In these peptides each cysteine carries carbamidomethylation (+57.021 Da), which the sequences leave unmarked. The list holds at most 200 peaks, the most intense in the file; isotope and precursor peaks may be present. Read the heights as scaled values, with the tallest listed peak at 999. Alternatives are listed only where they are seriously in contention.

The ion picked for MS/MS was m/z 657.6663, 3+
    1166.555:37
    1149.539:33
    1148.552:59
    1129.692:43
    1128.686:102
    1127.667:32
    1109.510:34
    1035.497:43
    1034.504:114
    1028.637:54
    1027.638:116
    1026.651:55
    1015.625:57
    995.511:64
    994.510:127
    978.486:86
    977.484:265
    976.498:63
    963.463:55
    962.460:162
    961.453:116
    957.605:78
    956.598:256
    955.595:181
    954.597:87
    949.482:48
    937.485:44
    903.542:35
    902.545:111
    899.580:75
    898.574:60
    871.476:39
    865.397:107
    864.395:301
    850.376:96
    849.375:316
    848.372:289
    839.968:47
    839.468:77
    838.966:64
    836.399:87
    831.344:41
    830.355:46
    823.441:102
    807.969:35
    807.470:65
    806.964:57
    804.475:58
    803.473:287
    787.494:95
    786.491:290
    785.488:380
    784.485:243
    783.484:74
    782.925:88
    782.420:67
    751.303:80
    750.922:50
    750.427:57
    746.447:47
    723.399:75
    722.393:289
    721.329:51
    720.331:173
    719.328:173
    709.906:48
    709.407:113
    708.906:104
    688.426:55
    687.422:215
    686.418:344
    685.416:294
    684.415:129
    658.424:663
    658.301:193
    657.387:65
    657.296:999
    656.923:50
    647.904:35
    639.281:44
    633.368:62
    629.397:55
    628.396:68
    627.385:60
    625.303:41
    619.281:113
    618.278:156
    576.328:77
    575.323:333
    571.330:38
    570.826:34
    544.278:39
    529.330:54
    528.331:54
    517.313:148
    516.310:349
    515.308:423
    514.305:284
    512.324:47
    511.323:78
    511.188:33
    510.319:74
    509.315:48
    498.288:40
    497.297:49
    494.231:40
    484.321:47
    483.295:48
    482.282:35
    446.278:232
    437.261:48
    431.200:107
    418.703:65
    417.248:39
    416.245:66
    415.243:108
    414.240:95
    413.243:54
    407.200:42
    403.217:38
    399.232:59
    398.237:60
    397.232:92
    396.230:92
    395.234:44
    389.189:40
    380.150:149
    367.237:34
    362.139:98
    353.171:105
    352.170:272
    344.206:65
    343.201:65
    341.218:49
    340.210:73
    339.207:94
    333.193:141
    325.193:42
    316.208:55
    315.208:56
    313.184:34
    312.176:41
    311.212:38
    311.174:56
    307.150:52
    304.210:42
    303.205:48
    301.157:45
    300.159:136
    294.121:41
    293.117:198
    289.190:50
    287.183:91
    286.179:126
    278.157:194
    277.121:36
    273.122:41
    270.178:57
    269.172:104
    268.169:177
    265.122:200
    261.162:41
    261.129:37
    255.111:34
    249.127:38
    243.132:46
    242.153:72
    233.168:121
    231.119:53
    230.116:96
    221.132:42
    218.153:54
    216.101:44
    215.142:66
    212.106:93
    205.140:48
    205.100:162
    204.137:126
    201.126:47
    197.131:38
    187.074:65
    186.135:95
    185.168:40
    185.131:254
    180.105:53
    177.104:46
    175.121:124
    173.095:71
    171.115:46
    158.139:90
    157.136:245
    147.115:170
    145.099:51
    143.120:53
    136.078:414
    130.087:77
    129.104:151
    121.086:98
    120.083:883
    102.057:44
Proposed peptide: DNYRDSLLGNTFEISAR (confidence 0.99)
Modifications: none; Molecular formula: C84H131N25O30; Monoisotopic mass: 1969.9494 Da; Precursor mass error: +14.0 ppm; Backbone bonds with an ion: 9 of 16; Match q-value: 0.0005; Organism: Carnobacterium divergens; Observed mass: 1969.977 Da; Order not fixed by the main ion series: D1-L7, S15-A16
Fragment assignments:
102.057  E immonium
120.083  F immonium
121.086  F immonium 13C
136.078  Y immonium
175.121  y1
255.111  internal GNT-H2O
273.122  internal GNT
333.193  y3
403.217  y7-H2O++
446.278  y4
575.323  y5
576.328  y5 13C
625.303  b11++
722.393  y6
723.399  y6 13C
823.441  y7
836.399  a7
864.395  b7
865.397  b7 13C
937.485  y8
949.482  a8
976.498  y9-H2O
977.484  b8
978.486  b8 13C
994.510  y9
995.511  y9 13C
1034.504  b9
1148.552  b10
Likely also present: EGILVGISSGAAIK [z=2] - y1 147.115, b2 187.074, b3 300.159, b4 413.243, y7 633.368, y8 746.447, y9 803.473, y10 902.545, y11 1015.625

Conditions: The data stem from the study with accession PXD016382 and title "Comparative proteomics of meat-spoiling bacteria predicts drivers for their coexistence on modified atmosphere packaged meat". Conditions of this sample: material: bacterial cells; medium: meat simulation medium; time: exponential growth phase. Proteolytic enzyme: trypsin. Spectra were acquired by HCD fragmentation; the instrument was Q Exactive HF-X.